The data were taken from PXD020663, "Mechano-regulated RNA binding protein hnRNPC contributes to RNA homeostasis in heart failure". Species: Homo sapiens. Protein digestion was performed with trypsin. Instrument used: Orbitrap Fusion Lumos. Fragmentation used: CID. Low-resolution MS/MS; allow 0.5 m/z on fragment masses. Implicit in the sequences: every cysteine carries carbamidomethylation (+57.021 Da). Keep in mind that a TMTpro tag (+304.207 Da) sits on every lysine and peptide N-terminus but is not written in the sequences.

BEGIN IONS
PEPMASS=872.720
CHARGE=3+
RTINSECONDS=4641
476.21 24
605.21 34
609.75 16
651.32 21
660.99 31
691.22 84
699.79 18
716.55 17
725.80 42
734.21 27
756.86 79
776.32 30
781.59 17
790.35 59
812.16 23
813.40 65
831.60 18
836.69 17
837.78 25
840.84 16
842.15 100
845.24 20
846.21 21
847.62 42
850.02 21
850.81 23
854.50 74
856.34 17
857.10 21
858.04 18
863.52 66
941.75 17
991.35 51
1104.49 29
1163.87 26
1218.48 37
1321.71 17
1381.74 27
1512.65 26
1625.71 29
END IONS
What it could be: {"YVYDEDEYMIQEEEWDR": "very strong, 99%"}
Elemental formula: C110[13C]7H163N23[15N]2O41S
Taxon: Homo sapiens
Neutral mass: 2615.138 Da
Specificity: one end was not made by the enzyme
Residues the ladder does not order: Y1-E7, D16-R17
Fragment assignments: 476.21 y3+, 605.21 y4+, 734.21 y5+, 863.52 y6+, 991.35 y7+, 1104.49 y8+, 699.79 y10++, 1218.48 b7+, 1381.74 b8+, 691.22 b8++, 1512.65 b9+, 756.86 b9++, 1625.71 b10+, 813.40 b10++, 941.75 b12++, 1163.87 b15++, 846.21 y6-NH3+, 845.24 y6-H2O+ or b4+